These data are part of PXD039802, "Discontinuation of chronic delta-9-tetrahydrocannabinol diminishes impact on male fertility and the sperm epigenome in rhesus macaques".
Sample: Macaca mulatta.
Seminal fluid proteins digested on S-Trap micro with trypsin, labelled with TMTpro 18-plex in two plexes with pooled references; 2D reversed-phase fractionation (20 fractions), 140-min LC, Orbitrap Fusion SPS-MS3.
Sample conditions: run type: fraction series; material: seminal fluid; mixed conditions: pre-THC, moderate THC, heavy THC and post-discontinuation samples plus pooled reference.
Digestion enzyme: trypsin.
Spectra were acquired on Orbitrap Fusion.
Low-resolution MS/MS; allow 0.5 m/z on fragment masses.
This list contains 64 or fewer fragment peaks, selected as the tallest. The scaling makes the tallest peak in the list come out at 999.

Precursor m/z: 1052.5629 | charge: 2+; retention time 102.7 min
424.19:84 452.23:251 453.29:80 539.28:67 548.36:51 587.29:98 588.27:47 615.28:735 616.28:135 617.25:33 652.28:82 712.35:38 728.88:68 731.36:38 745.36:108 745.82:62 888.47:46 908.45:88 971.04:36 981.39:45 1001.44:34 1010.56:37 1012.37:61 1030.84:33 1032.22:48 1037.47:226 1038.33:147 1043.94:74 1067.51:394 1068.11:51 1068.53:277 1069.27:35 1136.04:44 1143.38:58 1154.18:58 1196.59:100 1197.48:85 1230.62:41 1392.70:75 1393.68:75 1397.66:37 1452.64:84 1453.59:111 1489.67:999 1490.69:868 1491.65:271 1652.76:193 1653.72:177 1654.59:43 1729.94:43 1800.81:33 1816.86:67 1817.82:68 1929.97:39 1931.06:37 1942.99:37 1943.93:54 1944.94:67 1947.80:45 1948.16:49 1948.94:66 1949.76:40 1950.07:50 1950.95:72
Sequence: [+304.2071]-FYPPVEPPAAAWGEIR
P(correct): 0.99
PTMs: a TMTpro tag on the N-terminus
Molecular formula: C95[13C]7H147N21[15N]2O25
Theoretical neutral mass: 2103.1114 Da
Matched intensity: 68%
Backbone bonds with an ion: 8 of 15
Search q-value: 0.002
Ions assigned:
ion	m/z
y6+	731.36
y10+	1067.51
y11+	1196.59
y13+	1392.70
y14+	1489.67
y14++	745.36
y15+	1652.76
b1+	452.23
b2+	615.28
b3+	712.35
b5+	908.45
b6+	1037.47
b14+	1816.86
b15+	1929.97
a1+	424.19
a2+	587.29
b1+ isotope	453.29
b2+ isotope	616.28
b6+ isotope	1038.33
y11+ isotope	1197.48
y13+ isotope	1393.68
y14+ isotope	1490.69
y15+ isotope	1653.72
b14+ isotope	1817.82
b15+ isotope	1931.06